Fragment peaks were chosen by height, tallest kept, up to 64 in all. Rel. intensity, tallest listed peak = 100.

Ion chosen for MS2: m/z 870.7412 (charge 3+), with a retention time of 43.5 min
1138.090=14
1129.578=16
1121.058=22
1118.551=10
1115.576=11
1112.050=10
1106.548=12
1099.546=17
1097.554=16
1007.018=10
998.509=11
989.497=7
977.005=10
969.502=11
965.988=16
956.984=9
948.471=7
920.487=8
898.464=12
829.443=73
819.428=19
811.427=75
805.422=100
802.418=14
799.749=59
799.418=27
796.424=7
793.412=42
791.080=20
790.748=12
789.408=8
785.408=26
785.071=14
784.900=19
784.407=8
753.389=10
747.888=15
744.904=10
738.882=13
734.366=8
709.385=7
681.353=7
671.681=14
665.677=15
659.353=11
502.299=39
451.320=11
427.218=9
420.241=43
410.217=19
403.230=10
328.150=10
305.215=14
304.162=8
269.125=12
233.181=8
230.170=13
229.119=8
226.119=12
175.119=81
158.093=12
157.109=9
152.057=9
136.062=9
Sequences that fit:
* [+304.2071]-DFNRT[+79.9663]PGSRQAS[+79.9663]PTEVVER, probability 0.85
* [+304.2071]-DFNRT[+79.9663]PGSRQASPT[+79.9663]EVVER, probability 0.05
Mods: a TMTpro tag on the N-terminus, phosphorylation on T5 and phosphorylation on S12; Precursor mass error: +2.2 ppm; Intensity explained: 39%; Cleavages seen: 7 of 18; Taxon: Mus musculus; Observed mass: 2609.202 Da; Residues whose order the peaks leave open: F2-N3, R4-S12, P13-E15
Annotation (best match): 157.11 [y1-H2O]; 158.09 [y1-NH3]; 175.12 [y1]; 304.16 [y2]; 305.22 [tag ion]; 328.15 [internal PTE]; 403.23 [y3]; 420.24 [b1]; 427.22 [internal PTEV]; 502.30 [y4]; 659.35 [b9-H3PO4^2]; 681.35 [b3]; 747.89 [y14-H3PO4^2]; 811.43 [y7-H2O]; 829.44 [y7]; 898.46 [y8-H3PO4]; 920.49 [b5-H3PO4]; 969.50 [y9-H3PO4]; 1097.55 [y10-H3PO4]

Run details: Organism: Mus musculus. The sample: run type: fraction series; material: leukemia cells from xenograft; health: CRLF2-rearranged Ph-like B-cell acute lymphoblastic leukemia; treatment: ruxolitinib in vivo; extract: TiO2 phosphopeptide enrichment; mixed channels: ruxolitinib 0, 3, 7, 28, 56 days in two xenograft models; fraction: 8. The digesting enzyme was trypsin. Setup: Q Exactive HF, HCD.